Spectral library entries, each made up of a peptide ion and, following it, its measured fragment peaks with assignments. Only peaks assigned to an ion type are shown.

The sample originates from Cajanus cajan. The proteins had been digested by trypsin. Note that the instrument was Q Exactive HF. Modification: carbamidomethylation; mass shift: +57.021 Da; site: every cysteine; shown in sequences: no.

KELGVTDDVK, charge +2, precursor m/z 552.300
130.086	79	y(1)-17
147.113	90	y(1)
228.171	13	y(2)-18
240.134	47	b(2)-18
246.182	100	y(2)
258.144	13	b(2)
332.109	41	int TDD
353.218	23	b(3)-18
361.208	18	y(3)
371.229	17	b(3)
399.225	11	int ELGV
431.177	16	int VTDD
577.283	41	y(5)
733.374	91	y(7)
846.458	85	y(8)
858.421	74	b(8)
957.493	44	b(9)
975.503	99	y(9)
Confidence: 99%